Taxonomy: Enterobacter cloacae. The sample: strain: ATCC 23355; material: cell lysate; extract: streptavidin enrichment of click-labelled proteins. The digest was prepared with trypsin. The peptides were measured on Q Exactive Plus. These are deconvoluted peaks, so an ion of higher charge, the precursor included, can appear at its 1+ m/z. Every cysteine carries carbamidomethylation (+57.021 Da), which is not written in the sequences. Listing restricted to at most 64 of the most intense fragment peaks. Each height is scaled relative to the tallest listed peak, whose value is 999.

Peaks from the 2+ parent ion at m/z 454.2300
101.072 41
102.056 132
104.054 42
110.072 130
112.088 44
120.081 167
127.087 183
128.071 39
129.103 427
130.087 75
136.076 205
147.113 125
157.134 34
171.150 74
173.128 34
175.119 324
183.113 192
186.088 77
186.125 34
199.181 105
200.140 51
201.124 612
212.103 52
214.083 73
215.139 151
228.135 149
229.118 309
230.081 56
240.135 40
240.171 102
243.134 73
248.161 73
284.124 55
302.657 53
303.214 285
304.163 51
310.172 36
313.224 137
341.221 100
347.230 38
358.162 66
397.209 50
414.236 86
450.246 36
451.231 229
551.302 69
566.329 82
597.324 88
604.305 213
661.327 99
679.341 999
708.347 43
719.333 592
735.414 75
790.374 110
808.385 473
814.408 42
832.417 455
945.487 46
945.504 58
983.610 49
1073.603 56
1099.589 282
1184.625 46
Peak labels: 102.056 Imm-E, 112.088 Imm-R-NH3, 120.081 Imm-F, 175.119 y1, 201.124 a2, 229.118 b2, 304.163 y2, 358.162 b3, 451.231 y3, 604.305 b5, 661.327 y5-H2O, 679.341 y5, 790.374 y6-H2O, 808.385 y6
Match: VEEVFER
Match probability: 99%
Other candidates: none
Molecular formula: C40H62N10O14; Intensity explained: 41%; Backbone bonds with an ion: 6 of 6; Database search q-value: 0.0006